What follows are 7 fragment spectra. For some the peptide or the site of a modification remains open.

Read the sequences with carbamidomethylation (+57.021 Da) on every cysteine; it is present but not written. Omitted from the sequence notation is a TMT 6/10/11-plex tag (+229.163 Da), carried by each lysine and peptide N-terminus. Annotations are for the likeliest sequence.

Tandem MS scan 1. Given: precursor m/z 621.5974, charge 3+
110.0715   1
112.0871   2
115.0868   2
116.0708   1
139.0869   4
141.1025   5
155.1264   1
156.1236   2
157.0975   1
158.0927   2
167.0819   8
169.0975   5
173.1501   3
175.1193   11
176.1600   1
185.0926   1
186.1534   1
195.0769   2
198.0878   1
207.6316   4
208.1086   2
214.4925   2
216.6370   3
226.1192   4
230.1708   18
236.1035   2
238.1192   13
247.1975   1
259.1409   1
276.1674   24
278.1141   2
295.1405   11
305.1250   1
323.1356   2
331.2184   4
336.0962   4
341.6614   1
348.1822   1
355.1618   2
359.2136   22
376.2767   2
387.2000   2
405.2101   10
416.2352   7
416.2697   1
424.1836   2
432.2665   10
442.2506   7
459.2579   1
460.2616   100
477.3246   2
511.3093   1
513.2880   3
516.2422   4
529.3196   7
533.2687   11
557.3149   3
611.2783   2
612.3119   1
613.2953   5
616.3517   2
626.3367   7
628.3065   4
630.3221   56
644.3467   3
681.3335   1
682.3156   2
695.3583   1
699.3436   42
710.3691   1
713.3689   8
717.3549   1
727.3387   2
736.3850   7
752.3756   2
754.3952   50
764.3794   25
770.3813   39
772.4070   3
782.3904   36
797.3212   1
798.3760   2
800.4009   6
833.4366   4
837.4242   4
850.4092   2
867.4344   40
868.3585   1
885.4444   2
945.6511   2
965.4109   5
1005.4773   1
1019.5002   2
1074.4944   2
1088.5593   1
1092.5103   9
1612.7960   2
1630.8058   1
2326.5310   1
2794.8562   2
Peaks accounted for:
- 175.1193: y1 +R
- 276.1674: y2 +T
- 405.2101: y3 +E
- 533.2687: y4 +Q
- 630.3221: y5 +P
- 797.3212: y6 +S(ph)
- 868.3585: y7 +A
- 965.4109: y8 +P
- 359.2136: b1 +E
- 460.2616: b2 +T
- 557.3149: b3 +P
- 644.3467: b4 +S
- 158.0927: y1-NH3
- 259.1409: y2-NH3
- 387.2000: y3-H2O
- 516.2422: y4-NH3
- 612.3119: y5-H2O
- 613.2953: y5-NH3
- 699.3436: y6-H3PO4
- 770.3813: y7-H3PO4
- 867.4344: y8-H3PO4
- 442.2506: b2-H2O
- 626.3367: b4-H2O
- 713.3689: b5-H2O
- 800.4009: b6-H3PO4
- 331.2184: a1
- 432.2665: a2
- 529.3196: a3
- 616.3517: a4
- 141.1025: internal-PA-CO
- 157.0975: internal-PS-CO
- 167.0819: internal-PS-H2O
- 169.0975: internal-PA
- 185.0926: internal-PS
- 226.1192: internal-PQ
- 336.0962: internal-S(ph)PA
- 355.1618: internal-PQE
- 112.0871: immonium R-NH3
- 230.1708: cleaved tag
Call: ETPSSS(ph)PAS(ph)PQETR - 0.75; else ETPSS(ph)SPAS(ph)PQETR - 0.25
The fragments leave the site open.

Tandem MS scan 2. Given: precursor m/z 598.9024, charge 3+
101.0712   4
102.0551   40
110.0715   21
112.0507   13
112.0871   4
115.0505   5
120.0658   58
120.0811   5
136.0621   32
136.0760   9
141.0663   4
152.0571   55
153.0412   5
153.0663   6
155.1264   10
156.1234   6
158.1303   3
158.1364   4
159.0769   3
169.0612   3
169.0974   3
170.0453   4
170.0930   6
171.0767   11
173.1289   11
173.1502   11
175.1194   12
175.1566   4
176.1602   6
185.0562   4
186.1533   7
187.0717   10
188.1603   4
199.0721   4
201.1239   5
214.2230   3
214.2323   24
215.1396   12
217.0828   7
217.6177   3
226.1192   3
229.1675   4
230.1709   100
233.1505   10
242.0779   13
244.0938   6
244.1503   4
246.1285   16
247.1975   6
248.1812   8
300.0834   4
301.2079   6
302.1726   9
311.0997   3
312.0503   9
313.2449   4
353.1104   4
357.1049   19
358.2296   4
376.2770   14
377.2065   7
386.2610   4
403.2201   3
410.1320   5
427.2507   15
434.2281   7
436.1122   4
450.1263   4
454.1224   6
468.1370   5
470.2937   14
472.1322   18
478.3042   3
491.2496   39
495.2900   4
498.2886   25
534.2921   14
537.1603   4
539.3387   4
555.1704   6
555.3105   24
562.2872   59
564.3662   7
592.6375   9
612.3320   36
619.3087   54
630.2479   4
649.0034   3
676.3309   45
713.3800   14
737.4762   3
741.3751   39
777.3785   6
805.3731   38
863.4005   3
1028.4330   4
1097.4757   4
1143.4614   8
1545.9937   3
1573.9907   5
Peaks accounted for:
- 120.0658: y1 +T
- 233.1505: y2 +L
- 377.2065: b1 +M(ox)
- 434.2281: b2 +G
- 491.2496: b3 +G
- 562.2872: b4 +A
- 619.3087: b5 +G
- 676.3309: b6 +G
- 805.3731: b7 +E
- 102.0551: y1-H2O
- 215.1396: y2-H2O
- 302.1726: y3-H2O
- 403.2201: y4-H2O
- 427.2507: b3-CH4SO
- 498.2886: b4-CH4SO
- 555.3105: b5-CH4SO
- 612.3320: b6-CH4SO
- 741.3751: b7-CH4SO
- 534.2921: a4
- 777.3785: a7
- 244.0938: internal-GGE
- 230.1709: cleaved tag
Call: M(ox)GGAGGEGS(ph)DDDTSLT - 0.55; else M(ox)GGAGGEGSDDDTS(ph)LT - 0.25; else M(ox)GGAGGEGSDDDT(ph)SLT - 0.10
The fragments leave the site open.

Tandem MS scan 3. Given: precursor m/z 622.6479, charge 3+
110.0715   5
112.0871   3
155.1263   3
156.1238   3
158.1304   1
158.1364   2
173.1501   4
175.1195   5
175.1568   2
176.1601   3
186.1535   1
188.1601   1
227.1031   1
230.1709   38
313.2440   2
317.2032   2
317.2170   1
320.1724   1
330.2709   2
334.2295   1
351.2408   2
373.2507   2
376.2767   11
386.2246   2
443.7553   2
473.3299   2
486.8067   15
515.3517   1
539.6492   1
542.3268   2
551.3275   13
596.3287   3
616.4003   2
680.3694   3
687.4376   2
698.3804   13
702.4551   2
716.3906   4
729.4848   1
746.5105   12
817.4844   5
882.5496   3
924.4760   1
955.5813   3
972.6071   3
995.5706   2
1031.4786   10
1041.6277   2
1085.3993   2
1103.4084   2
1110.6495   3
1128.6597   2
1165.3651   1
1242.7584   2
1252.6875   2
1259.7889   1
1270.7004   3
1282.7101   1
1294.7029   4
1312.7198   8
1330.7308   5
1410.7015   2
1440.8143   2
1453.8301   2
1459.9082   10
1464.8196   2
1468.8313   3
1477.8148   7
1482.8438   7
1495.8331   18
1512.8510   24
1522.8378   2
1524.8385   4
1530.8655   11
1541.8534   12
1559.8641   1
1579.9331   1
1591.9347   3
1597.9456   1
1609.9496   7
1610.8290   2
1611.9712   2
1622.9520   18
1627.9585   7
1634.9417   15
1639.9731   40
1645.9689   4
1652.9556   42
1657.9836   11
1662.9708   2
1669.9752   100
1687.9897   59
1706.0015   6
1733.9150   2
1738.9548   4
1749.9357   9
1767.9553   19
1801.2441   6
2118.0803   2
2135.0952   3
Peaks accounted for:
- 376.2767: y1 +K
- 317.2170: y3++ +TR
- 746.5105: y4 +L
- 972.6071: y6 +PE
- 486.8067: y6++
- 317.2032: b1 +S
- 515.3517: y2-NH3
- 616.4003: y3-NH3
- 729.4848: y4-NH3
- 955.5813: y6-NH3
- 1041.6277: y7-H3PO4
- 1128.6597: y8-H3PO4
- 386.2246: b2-H3PO4
- 542.3268: b3-H3PO4
- 1103.4084: b7-NH3
- 112.0871: immonium R-NH3
- 230.1709: cleaved tag
Call: SS(ph)RSS(ph)PELTRK - 0.65; else SS(ph)RS(ph)SPELTRK - 0.15
The fragments leave the site open.

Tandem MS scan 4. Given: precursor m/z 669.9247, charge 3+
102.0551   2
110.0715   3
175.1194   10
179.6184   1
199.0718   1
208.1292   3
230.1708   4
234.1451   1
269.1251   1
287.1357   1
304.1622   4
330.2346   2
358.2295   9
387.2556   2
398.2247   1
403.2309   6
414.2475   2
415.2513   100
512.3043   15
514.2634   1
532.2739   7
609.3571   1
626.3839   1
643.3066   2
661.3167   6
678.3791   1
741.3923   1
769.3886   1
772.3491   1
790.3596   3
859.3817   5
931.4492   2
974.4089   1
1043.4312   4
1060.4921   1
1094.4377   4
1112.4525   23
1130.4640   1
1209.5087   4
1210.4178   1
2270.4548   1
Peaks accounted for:
- 175.1194: y1 +R
- 304.1622: y2 +E
- 403.2309: y3 +V
- 532.2739: y4 +E
- 661.3167: y5 +E
- 790.3596: y6 +E
- 358.2295: b1 +Q
- 415.2513: b2 +G
- 512.3043: b3 +P
- 609.3571: b4 +P
- 769.3886: b5 +C
- 287.1357: y2-NH3
- 514.2634: y4-H2O
- 643.3066: y5-H2O
- 772.3491: y6-H2O
- 859.3817: y7-H3PO4
- 974.4089: y8-H3PO4
- 398.2247: b2-NH3
- 330.2346: a1
- 387.2556: a2
- 741.3923: a5
- 102.0551: immonium E
- 230.1708: cleaved tag
Call: QGPPCS(ph)DS(ph)EEEVER - 0.99
Modified residues: phosphorylation on S6 and phosphorylation on S8 | Theoretical neutral mass: 2006.7533 Da | Explained intensity: 77%

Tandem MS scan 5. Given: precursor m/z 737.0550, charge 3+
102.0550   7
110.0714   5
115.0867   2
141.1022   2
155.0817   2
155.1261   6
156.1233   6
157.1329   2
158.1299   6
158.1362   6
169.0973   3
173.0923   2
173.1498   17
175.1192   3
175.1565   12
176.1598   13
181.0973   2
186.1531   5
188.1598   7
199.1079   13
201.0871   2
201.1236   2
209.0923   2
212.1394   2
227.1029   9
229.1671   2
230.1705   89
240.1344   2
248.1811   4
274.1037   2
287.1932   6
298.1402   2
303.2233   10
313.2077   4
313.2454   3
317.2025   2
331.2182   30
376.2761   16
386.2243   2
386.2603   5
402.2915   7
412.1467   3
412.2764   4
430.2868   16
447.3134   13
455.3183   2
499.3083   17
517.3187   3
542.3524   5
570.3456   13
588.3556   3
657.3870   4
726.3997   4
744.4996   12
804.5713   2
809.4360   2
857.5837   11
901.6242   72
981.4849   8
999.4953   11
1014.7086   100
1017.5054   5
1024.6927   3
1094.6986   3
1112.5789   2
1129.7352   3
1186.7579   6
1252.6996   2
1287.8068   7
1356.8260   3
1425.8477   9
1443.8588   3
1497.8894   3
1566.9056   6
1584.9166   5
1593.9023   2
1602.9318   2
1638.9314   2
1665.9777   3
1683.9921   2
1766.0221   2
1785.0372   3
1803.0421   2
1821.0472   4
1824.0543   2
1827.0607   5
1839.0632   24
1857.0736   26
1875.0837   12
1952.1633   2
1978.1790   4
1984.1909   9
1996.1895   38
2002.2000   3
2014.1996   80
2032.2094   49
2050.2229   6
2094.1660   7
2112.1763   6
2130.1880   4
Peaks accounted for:
- 376.2761: y1 +K
- 447.3134: y2 +A
- 804.5713: y3 +K
- 901.6242: y4 +P
- 1014.7086: y5 +L
- 1129.7352: y6 +D
- 1186.7579: y7 +G
- 1287.8068: y8 +T
- 331.2182: b1 +T
- 430.2868: b2 +V
- 517.3187: b3 +S
- 588.3556: b4 +A
- 1356.8260: y9-H3PO4
- 412.2764: b2-H2O
- 499.3083: b3-H2O
- 570.3456: b4-H2O
- 303.2233: a1
- 402.2915: a2
- 274.1037: internal-TGD
- 230.1705: cleaved tag
Call: TVSAS(ph)S(ph)TGDLPKAK - 0.85; else TVS(ph)ASS(ph)TGDLPKAK - 0.10
The fragments leave the site open.
Modified residues: phosphorylation on S5 and phosphorylation on S6 | Theoretical neutral mass: 2208.1413 Da | Explained intensity: 42%

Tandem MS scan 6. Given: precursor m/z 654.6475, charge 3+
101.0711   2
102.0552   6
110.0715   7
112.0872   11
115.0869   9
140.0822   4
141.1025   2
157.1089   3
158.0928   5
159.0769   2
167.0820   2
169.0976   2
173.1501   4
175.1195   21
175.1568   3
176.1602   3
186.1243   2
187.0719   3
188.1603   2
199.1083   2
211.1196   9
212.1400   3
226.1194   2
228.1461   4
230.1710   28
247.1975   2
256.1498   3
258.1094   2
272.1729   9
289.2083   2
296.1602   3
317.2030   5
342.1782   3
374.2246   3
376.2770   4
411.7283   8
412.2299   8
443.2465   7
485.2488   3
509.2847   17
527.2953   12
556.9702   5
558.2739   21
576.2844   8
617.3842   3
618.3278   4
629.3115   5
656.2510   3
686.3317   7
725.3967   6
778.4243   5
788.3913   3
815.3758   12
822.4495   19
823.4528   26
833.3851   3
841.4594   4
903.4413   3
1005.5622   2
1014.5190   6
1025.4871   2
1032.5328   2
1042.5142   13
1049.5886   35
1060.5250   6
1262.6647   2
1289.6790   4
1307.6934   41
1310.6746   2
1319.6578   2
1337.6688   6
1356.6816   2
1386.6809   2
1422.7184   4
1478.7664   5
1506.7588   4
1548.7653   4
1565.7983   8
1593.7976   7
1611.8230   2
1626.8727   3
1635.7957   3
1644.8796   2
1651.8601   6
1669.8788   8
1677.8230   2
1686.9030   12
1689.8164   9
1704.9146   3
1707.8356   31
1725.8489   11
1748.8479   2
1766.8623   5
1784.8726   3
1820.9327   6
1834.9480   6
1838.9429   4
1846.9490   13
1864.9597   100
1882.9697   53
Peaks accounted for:
- 175.1195: y1 +R
- 272.1729: y2 +P
- 527.2953: y5 +PAS
- 725.3967: y7 +PT
- 822.4495: y8 +P
- 411.7283: y8++
- 1049.5886: y10 +AR
- 618.3278: y12++ +GE
- 317.2030: b1 +S
- 374.2246: b2 +G
- 656.2510: b4 +S(ph)D
- 157.1089: y1-H2O
- 158.0928: y1-NH3
- 342.1782: y3-NH3
- 412.2299: y4-H2O
- 509.2847: y5-H2O
- 443.2465: b3-H3PO4
- 558.2739: b4-H3PO4
- 629.3115: b5-H3PO4
- 686.3317: b6-H3PO4
- 815.3758: b7-H3PO4
- 1042.5142: b9-H3PO4
- 1337.6688: b12-H3PO4
- 289.2083: a1
- 258.1094: internal-AGE
- 296.1602: internal-PPT
- 102.0552: immonium E
- 112.0872: immonium R-NH3
- 230.1710: cleaved tag
Call: SGS(ph)DAGEARPPTPASPR - 0.99
Modified residues: phosphorylation on S3 | Theoretical neutral mass: 1960.9207 Da | Explained intensity: 35%

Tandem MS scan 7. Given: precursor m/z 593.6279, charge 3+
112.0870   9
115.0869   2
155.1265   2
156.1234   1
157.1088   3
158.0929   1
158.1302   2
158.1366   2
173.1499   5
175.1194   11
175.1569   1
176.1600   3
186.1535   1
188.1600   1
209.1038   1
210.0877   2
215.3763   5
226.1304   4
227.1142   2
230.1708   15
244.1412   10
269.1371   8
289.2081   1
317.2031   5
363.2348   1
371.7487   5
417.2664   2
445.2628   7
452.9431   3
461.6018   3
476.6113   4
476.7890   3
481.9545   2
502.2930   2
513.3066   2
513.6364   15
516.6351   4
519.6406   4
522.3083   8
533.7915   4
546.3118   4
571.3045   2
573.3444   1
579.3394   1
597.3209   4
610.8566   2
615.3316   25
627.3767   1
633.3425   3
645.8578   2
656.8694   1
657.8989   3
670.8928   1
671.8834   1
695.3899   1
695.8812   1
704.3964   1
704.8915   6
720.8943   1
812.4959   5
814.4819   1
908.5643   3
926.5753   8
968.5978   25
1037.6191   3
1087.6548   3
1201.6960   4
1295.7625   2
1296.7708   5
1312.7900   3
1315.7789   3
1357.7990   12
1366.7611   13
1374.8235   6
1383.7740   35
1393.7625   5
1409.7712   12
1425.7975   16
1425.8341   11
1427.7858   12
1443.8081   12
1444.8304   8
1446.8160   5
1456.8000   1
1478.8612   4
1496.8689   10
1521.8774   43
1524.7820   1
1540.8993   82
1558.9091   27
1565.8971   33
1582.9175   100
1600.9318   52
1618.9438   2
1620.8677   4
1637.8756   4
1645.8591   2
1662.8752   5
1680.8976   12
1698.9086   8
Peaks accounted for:
- 175.1194: y1 +R
- 533.7915: y7++
- 317.2031: b1 +S
- 445.2628: b2 +Q
- 546.3118: b3 +T
- 157.1088: y1-H2O
- 158.0929: y1-NH3
- 244.1412: y2-H3PO4
- 968.5978: y7-H3PO4
- 615.3316: b4-H3PO4
- 289.2081: a1
- 417.2664: a2
- 112.0870: immonium R-NH3
- 230.1708: cleaved tag
Call: SQTS(ph)PKGGRS(ph)R - 0.90
Modified residues: phosphorylation on S4 and phosphorylation on S10 | Theoretical neutral mass: 1777.8643 Da | Explained intensity: 15%

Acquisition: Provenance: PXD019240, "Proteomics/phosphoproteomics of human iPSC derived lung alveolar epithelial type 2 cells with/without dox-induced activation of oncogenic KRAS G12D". The sample analysed here came from Homo sapiens. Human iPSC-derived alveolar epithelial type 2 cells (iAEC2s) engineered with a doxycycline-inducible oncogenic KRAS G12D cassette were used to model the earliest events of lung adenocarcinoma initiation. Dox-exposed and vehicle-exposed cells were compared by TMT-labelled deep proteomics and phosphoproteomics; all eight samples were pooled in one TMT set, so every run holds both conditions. Enzyme: trypsin. The measurements were made on Q Exactive HF-X. Fragment peaks have been charge-reduced to 1+ wherever their charge could be determined.